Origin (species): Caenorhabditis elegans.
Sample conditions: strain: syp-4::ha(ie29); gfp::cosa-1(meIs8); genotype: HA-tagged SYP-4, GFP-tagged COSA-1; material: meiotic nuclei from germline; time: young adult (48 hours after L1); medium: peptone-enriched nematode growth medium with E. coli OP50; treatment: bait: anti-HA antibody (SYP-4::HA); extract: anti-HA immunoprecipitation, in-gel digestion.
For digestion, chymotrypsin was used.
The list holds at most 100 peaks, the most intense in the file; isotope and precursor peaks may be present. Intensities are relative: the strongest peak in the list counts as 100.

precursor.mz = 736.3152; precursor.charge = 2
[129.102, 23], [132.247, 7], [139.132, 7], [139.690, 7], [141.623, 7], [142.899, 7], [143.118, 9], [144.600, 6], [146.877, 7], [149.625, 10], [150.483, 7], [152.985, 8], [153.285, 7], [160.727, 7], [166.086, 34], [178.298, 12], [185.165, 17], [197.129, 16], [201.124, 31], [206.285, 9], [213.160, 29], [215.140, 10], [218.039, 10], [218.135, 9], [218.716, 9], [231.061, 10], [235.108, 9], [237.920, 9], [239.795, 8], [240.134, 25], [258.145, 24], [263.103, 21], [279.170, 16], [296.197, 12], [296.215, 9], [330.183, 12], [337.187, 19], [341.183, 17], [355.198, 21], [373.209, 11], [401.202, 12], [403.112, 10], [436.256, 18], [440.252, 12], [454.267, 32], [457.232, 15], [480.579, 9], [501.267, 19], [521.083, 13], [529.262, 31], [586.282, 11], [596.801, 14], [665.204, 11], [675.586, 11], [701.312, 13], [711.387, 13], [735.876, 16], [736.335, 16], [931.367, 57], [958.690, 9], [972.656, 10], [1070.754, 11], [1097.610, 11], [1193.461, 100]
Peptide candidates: {"KEEAAGDDDFDLF": "99%"}
PTMs: none
Formula: C64H90N14O26
Calculated monoisotopic mass: 1470.6151 Da
Cleavages seen: 7 of 12
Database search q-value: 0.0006
Protein: Probable elongation factor 1-beta/1-delta 2 (eef-1B.2, Q9U2H9)
Residues: 129-141
Species: Caenorhabditis elegans
Identified fragments:
y1 166.086
b2-H2O 240.134
b2 258.145
y2 279.170
int(GDDD) 403.112
a5 501.267
b5 529.262
b6 586.282
b7 701.312
b9 931.367
b11 1193.461